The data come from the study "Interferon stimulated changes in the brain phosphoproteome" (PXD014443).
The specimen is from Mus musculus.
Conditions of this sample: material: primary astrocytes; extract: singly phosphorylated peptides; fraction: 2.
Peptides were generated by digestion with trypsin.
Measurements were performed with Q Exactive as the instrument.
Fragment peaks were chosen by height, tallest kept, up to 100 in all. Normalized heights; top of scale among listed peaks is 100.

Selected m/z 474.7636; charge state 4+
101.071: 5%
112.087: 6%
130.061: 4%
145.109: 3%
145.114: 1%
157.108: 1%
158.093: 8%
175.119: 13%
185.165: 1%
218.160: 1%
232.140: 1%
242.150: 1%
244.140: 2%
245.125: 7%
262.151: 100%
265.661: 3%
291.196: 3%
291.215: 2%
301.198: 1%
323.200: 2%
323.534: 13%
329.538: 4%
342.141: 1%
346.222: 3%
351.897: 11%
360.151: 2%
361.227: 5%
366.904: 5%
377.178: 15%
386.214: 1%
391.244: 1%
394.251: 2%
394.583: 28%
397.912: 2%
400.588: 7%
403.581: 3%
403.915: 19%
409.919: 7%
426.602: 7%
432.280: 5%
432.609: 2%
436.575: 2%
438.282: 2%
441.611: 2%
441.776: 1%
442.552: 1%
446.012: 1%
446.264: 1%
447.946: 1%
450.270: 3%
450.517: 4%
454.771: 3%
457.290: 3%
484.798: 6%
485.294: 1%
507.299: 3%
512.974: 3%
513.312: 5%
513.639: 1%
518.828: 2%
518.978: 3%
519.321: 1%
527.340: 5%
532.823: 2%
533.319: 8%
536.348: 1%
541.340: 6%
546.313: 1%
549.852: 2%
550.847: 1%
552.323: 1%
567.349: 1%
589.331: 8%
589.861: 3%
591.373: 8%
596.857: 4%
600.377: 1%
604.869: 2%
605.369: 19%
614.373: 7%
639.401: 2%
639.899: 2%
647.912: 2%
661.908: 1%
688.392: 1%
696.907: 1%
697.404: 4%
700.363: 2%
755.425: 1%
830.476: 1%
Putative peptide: [+144.1021]-TQRPK[+144.1021]S[+79.9663]LQLVDSR
Match confidence: leaning
Runners-up: [+144.1021]-T[+79.9663]QRPK[+144.1021]SLQLVDSR, doubtful
From protein: Dedicator of cytokinesis protein 5 (Dock5, B2RY04)
Observed mass: 1895.025 Da
Peak annotations (best match): imm Q at 101.071, imm R-NH3 at 112.087, tag ion at 145.109, y1-H2O at 157.108, y1-NH3 at 158.093, y1 at 175.119, a1 at 218.160, internal LQ at 242.150, y2-H2O at 244.140, y2-NH3 at 245.125, y2 at 262.151, b3 2+ at 265.661, a2 at 346.222, y3-NH3 at 360.151, y3 at 377.178, b8 3+ at 436.575, b5-NH3 2+ at 441.776, prec-H3PO4 4+ at 450.270, prec-H3PO4 4+ isotope at 450.517, b6-H3PO4 2+ at 484.798, b7-H3PO4 2+ at 541.340, y5 at 589.331, b8-H3PO4 2+ at 605.369, b9-H3PO4 2+ at 661.908, y6-NH3 at 700.363, y7 at 830.476